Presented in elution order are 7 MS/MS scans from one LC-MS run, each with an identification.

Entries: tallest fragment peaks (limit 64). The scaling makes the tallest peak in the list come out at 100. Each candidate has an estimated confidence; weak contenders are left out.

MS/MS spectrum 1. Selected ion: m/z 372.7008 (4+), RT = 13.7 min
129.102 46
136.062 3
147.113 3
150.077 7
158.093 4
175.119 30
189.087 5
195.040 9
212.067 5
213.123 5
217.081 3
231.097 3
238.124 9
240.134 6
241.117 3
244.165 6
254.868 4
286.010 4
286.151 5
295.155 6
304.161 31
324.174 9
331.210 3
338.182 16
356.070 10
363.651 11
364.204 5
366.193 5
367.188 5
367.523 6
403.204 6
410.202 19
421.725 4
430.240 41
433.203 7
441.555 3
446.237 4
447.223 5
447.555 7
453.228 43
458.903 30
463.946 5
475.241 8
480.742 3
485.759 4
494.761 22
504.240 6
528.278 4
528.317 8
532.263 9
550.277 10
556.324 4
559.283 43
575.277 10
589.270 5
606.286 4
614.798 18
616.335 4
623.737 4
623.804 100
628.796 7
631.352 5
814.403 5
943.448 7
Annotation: 158.093 -> y1-NH3; 175.119 -> y1; 286.151 -> y2-H2O; 304.161 -> y2; 366.193 -> y6++; 421.725 -> y7-NH3++; 430.240 -> y7++; 433.203 -> y3; 458.903 -> y11+++; 485.759 -> y8-H2O++; 494.761 -> y8++; 504.240 -> y4; 550.277 -> y9-H2O++; 559.283 -> y9++; 575.277 -> y5; 614.798 -> y10-H2O++; 623.804 -> y10++
What it could be:
- IKEEEKRAAEER	0.99
Formula: C61H106N20O23 | Theoretical neutral mass: 1486.7740 Da | From protein: Caldesmon (CALD1, Q05682) | Organism: Homo sapiens | Measured neutral mass: 1486.774 Da

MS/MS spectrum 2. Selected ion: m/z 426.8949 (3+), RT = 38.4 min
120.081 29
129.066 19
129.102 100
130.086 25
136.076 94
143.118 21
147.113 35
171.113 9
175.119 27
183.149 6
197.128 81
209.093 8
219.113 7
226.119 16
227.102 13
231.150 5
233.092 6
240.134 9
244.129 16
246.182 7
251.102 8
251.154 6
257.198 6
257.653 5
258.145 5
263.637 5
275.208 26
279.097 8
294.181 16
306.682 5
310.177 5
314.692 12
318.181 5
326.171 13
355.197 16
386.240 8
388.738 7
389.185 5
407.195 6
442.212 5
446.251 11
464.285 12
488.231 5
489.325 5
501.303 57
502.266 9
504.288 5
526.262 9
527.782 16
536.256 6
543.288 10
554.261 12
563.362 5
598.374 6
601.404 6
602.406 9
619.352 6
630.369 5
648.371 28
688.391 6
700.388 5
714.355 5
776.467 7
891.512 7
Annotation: 120.081 -> imm F; 129.102 -> y1-H2O; 130.086 -> y1-NH3; 136.076 -> imm Y; 147.113 -> y1; 197.128 -> a2; 209.093 -> internal PE-H2O; 227.102 -> internal PE; 240.134 -> internal EK-H2O; 244.129 -> internal DK; 251.102 -> internal YD-CO; 251.154 -> y4++; 257.198 -> y2-H2O; 258.145 -> internal EK; 275.208 -> y2; 279.097 -> internal YD; 355.197 -> internal PEK; 386.240 -> y3-H2O; 388.738 -> y6++; 407.195 -> internal YDK; 446.251 -> y7++; 501.303 -> y4; 502.266 -> internal KFPE; 527.782 -> y8++; 554.261 -> internal YDKF; 648.371 -> y5; 776.467 -> y6
What it could be:
- (-17.03)-QIYDKFPEKK	0.99
Formula: C61H91N13O17 | Theoretical neutral mass: 1277.6656 Da | Measured neutral mass: 1277.663 Da

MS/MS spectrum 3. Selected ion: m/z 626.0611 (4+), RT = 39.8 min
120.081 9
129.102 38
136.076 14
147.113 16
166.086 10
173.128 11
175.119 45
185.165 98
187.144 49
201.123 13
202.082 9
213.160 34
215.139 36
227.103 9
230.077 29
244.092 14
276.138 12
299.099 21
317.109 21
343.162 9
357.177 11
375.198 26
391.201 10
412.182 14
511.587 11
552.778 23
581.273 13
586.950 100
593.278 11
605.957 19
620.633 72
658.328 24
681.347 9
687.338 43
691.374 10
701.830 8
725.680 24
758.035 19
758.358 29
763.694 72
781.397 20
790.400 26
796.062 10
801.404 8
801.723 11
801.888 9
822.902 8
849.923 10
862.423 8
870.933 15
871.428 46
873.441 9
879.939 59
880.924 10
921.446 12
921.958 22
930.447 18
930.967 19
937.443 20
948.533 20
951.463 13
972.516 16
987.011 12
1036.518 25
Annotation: 173.128 -> internal SL-CO; 175.119 -> y1; 185.165 -> a2; 187.144 -> internal LT-CO; 201.123 -> internal SL; 202.082 -> internal SGG; 213.160 -> b2; 215.139 -> internal LT; 227.103 -> internal PE; 230.077 -> internal ND; 299.099 -> internal NDS-H2O; 317.109 -> internal NDS; 343.162 -> internal LND; 375.198 -> y3; 511.587 -> y14+++; 552.778 -> y10++; 586.950 -> y16+++; 620.633 -> y17+++; 658.328 -> y18+++; 687.338 -> y19+++; 725.680 -> y20+++; 758.358 -> y14-NH3++; 763.694 -> y21+++; 921.446 -> y17-H2O++; 930.447 -> y17++
What it could be:
- VLNDSLTPEIEADRSGGRTDAER	0.99
Formula: C101H169N33O41 | Theoretical neutral mass: 2500.2154 Da | From protein: Dachshund homolog 1 (DACH1, Q9UI36) | Organism: Homo sapiens | Measured neutral mass: 2500.215 Da

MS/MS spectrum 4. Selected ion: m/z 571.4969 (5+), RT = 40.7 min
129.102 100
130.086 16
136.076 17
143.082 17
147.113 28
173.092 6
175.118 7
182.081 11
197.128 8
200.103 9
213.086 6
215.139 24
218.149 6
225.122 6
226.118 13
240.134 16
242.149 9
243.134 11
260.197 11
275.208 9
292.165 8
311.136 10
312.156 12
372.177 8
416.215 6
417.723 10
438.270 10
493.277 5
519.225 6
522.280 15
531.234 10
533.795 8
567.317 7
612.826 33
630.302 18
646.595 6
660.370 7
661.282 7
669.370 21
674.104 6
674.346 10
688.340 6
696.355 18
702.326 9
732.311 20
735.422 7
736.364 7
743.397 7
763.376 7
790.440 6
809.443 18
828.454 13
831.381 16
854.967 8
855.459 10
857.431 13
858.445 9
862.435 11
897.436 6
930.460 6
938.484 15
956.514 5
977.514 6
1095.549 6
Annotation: 129.102 -> y1-H2O; 130.086 -> y1-NH3; 136.076 -> imm Y; 143.082 -> b2; 147.113 -> y1; 275.208 -> y2; 372.177 -> internal EEL; 416.215 -> internal GTKE; 438.270 -> y3; 519.225 -> internal EKNM(+15.99); 533.795 -> y8++; 567.317 -> y4; 612.826 -> y10++; 660.370 -> y11-H2O++; 669.370 -> y11++; 696.355 -> y5; 702.326 -> b12++; 790.440 -> y13++; 809.443 -> y6; 938.484 -> y7
What it could be:
- AAEKNM(+15.99)EINKEELLGTKEIEEYKK	0.99
Formula: C123H205N31O44S | Theoretical neutral mass: 2852.4477 Da | From protein: Small ribosomal subunit protein mS35 (MRPS35, P82673) | Organism: Homo sapiens | Measured neutral mass: 2852.448 Da

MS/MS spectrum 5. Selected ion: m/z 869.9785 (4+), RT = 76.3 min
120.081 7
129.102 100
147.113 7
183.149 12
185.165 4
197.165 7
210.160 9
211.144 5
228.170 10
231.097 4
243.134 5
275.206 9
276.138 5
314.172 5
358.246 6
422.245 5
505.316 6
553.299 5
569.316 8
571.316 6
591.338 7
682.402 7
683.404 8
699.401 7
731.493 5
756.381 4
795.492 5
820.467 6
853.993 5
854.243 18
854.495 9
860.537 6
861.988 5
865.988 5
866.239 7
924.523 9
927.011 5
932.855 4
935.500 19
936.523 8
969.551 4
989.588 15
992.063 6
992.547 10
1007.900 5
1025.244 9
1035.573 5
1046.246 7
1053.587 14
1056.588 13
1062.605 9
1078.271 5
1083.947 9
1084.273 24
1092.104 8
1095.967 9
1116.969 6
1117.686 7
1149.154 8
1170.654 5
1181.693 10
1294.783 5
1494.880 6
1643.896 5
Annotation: 120.081 -> imm F; 129.102 -> y1-H2O; 147.113 -> y1; 210.160 -> b2-H2O; 211.144 -> b2-NH3; 228.170 -> b2; 275.206 -> y2; 314.172 -> internal IEA; 358.246 -> y3-CH4SO; 422.245 -> y3; 505.316 -> y4-CH4SO; 553.299 -> b5-H2O; 569.316 -> y4; 571.316 -> b5; 591.338 -> y9++; 682.402 -> y5; 683.404 -> y11++; 699.401 -> b12++; 795.492 -> y6; 820.467 -> b14++; 860.537 -> y7-CH4SO; 861.988 -> b15-H2O++; 924.523 -> y7; 927.011 -> b16-NH3++; 935.500 -> b16++; 969.551 -> y24+++; 992.063 -> b17++; 1007.900 -> y25+++; 1035.573 -> y8-H2O; 1046.246 -> y26+++; 1053.587 -> y8; 1056.588 -> b18++; 1092.104 -> b19++; 1116.969 -> y28+++; 1181.693 -> y9
What it could be:
- KVIDDTNITRLQLETEIEALKEELLFM(+15.99)KK	0.99
Formula: C154H262N38O50S | Theoretical neutral mass: 3475.8848 Da | From protein: Keratin, type I cytoskeletal 18 (KRT18, P05783) | Organism: Homo sapiens | Measured neutral mass: 3475.885 Da

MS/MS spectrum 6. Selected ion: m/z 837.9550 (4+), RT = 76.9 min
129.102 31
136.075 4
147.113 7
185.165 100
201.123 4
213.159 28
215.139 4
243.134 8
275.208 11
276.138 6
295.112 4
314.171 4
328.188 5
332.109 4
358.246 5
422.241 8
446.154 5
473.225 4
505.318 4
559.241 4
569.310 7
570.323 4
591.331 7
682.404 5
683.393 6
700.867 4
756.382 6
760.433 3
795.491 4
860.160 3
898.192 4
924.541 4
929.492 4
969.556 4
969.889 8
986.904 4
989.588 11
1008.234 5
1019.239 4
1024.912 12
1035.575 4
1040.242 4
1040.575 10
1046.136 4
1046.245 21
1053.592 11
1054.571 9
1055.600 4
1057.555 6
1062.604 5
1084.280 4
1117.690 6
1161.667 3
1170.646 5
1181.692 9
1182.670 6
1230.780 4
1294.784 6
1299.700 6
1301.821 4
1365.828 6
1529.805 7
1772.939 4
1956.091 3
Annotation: 129.102 -> y1-H2O; 147.113 -> y1; 185.165 -> a2; 213.159 -> b2; 215.139 -> internal IT; 243.134 -> internal LE; 275.208 -> y2; 276.138 -> internal M(+15.99)K; 295.112 -> internal FM(+15.99); 314.171 -> internal IEA; 328.188 -> b3; 332.109 -> internal DDT; 358.246 -> y3-CH4SO; 422.241 -> y3; 446.154 -> internal DDTN; 473.225 -> internal LETE; 569.310 -> y4; 591.331 -> y9++; 682.404 -> y5; 683.393 -> y11++; 795.491 -> y6; 860.160 -> y21+++; 1035.575 -> y8-H2O; 1040.575 -> y17++
What it could be:
- VIDDTNITRLQLETEIEALKEELLFM(+15.99)KK	0.90
Formula: C148H250N36O49S | Theoretical neutral mass: 3347.7898 Da | From protein: Keratin, type I cytoskeletal 18 (KRT18, P05783) | Organism: Homo sapiens | Measured neutral mass: 3347.791 Da

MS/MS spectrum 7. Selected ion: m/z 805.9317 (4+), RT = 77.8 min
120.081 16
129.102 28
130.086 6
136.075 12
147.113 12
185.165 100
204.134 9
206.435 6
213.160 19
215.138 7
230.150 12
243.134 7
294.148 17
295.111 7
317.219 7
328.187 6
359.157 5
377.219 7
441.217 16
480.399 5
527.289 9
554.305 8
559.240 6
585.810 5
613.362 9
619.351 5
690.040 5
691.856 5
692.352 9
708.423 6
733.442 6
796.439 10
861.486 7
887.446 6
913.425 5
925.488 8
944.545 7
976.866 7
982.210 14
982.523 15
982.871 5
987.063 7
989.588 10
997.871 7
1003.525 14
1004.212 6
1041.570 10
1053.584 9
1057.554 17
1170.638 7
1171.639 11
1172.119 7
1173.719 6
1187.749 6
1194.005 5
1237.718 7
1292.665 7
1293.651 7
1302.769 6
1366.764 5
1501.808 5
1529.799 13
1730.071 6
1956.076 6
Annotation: 120.081 -> imm F; 129.102 -> y1-H2O; 130.086 -> y1-NH3; 147.113 -> y1; 185.165 -> a2; 213.160 -> b2; 230.150 -> y2-CH4SO; 294.148 -> y2; 328.187 -> b3; 377.219 -> y3-CH4SO; 441.217 -> y3; 527.289 -> y8++; 554.305 -> y4; 619.351 -> y10++; 796.439 -> y6; 925.488 -> y7; 1003.525 -> y25+++; 1053.584 -> y8
What it could be:
- VIDDTNITRLQLETEIEALKEELLFM(+15.99)K	0.90
Formula: C142H238N34O48S | Theoretical neutral mass: 3219.6948 Da | From protein: Keratin, type I cytoskeletal 18 (KRT18, P05783) | Organism: Homo sapiens | Measured neutral mass: 3219.698 Da

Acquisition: The sample was prepared from Homo sapiens. Sample conditions: clinical group: histologically normal; time: fetal; material: gut; extract: basic reversed-phase peptide fractionation; method: basic reversed-phase fractionation, LTQ Orbitrap Elite; fraction: 01. The protein sample was treated with trypsin for digestion. Fragmentation was done with HCD.